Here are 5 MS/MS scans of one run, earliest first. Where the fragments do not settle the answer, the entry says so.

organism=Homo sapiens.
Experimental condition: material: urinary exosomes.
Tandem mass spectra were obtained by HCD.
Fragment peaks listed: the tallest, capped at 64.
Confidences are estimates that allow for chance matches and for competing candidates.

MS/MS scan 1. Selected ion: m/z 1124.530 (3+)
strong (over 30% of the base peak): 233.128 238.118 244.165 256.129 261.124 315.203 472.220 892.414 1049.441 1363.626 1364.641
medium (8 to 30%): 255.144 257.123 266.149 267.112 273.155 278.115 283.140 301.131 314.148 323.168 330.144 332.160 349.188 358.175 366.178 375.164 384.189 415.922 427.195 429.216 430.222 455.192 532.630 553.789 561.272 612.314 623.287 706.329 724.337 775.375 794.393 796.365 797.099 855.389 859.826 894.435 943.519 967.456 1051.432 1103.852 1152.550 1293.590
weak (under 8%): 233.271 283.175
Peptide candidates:
1. GPPAYHETLAGGAAAPYPASQPPYNPAYMDAPK at M+1 - 0.90
Intensity explained: 43%
Backbone bonds with an ion: 12 of 32
Residues the ladder does not order: G1-A4, Y5-H6, E7-T8, L9-A14, P16-Q21, P22-N25, P26-A27, P32-K33
Peak identities:
ion	m/z
y2	244.165
y3	315.203
y4	430.222
y5	561.272
y6	724.337
y8	892.414
y12	1363.626
b4	323.168
b6	623.287
b8^2	427.195
b14	1293.590
b15	1364.641
y6-H2O	706.329
PAS-H2O internal	238.118
PAS internal	256.129
AGGA internal	257.123
PPA internal	266.149
NPA internal	283.140
PAY internal	332.160
PYP internal	358.175
PYN internal	375.164

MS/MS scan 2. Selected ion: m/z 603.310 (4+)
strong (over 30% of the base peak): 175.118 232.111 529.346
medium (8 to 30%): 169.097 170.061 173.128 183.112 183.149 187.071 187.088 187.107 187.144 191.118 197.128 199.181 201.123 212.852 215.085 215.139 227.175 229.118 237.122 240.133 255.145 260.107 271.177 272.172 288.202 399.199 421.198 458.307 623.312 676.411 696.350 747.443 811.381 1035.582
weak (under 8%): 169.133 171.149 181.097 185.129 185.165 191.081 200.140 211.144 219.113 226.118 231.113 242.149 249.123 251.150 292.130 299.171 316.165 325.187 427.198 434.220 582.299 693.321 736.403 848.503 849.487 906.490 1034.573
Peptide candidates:
1. C(cam)VEKPLNNPWHWTAFAGILR at M+1 - 0.35
2. C(cam)VEKPLN(deam)NPWHWTAFAGILR - 0.30
3. C(cam)VEKPLNN(deam)PWHWTAFAGILR - 0.25
Peak identities for the leading candidate:
ion	m/z
y1	175.118
y2	288.202
y4	458.307
y5	529.346
y6	676.411
y7	747.443
y8	848.503
y9	1034.573
b2	260.107
y2-NH3	271.177
a2	232.111
AGI internal	242.149
PLN internal	325.187
PWH internal	421.198
y9+i	1035.582

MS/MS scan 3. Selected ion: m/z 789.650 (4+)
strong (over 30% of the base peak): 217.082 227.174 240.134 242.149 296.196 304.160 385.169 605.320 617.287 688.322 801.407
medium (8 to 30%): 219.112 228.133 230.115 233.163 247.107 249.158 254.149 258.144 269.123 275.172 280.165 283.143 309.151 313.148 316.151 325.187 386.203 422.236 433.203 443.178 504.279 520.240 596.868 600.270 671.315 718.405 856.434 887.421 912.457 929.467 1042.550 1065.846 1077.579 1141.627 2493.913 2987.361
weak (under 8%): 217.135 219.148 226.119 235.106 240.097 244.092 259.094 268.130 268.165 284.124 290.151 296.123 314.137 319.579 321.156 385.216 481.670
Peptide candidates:
1. SLDSVANSIHSLFSEETPVVLQLAPSEER at M+1 - 0.50
2. SLDSVAN(deam)SIHSLFSEETPVVLQLAPSEER - 0.35
The 1 Da shift has two readings: isotope or deamidation.
Peak identities for the leading candidate:
ion	m/z
y2	304.160
y3	433.203
y4	520.240
y5	617.287
y5^2	309.151
y6	688.322
y7	801.407
y8	929.467
y9	1042.550
y10	1141.627
b3	316.151
y5-NH3	600.270
b4-H2O	385.169
SE internal	217.082
FS internal	235.106
SVA-H2O internal	240.134
LQ internal	242.149
SVA internal	258.144
PVV internal	296.196
ANSI internal	386.203
PSEE internal	443.178

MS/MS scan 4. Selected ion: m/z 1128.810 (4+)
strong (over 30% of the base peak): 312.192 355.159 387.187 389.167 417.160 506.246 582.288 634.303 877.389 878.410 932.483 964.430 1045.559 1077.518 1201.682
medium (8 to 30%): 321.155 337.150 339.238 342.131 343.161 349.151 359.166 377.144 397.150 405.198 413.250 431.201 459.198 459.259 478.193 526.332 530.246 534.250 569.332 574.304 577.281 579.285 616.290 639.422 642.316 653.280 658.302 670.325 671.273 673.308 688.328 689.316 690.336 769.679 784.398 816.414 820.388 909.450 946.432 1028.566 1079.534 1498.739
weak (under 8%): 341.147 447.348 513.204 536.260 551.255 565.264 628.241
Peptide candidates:
1. QKPLTFNDLVKPVC(cam)LPNPGMMLQPEQLC(cam)WISGWGATEEK - 0.60
Peak identities:
ion	m/z
y3	405.198
y4	506.246
y5	577.281
y6	634.303
y7	820.388
y8	877.389
y9	964.430
y10	1077.518
y3-H2O	387.187
y6-H2O	616.290
y9-H2O	946.432
PLT internal	312.192
QPE-H2O internal	337.150
KPL internal	339.238
NDL internal	343.161
QPE internal	355.159
FND internal	377.144
PGMM internal	417.160
PLTF internal	459.259
TFND internal	478.193
PGMML internal	530.246
PGMMLQ internal	658.302
PLTFND internal	688.328

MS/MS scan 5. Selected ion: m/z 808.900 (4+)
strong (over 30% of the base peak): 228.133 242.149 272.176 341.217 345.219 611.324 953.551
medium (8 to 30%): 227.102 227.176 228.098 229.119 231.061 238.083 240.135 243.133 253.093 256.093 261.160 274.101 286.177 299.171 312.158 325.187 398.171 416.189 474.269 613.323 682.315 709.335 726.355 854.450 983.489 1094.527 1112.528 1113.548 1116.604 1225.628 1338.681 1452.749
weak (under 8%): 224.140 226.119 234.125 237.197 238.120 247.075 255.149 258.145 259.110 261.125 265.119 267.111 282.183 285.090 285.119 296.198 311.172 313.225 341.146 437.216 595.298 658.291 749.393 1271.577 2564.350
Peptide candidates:
1. SLDDMDALKDSFSQLINLLEEKDHEAVR at M+1 - 0.90
Intensity explained: 42%
Backbone bonds with an ion: 10 of 27
Residues the ladder does not order: S1-I16, A26-R28
Peak identities:
ion	m/z
y3	345.219
y4	474.269
y5	611.324
y6	726.355
y7	854.450
y8	983.489
y9	1112.528
y10	1225.628
y10^2	613.323
y11	1338.681
y12	1452.749
y6-NH3	709.335
y9-H2O	1094.527
y19-NH3^2	1113.548
ALK internal	313.225
LIN internal	341.217
HEAV internal	437.216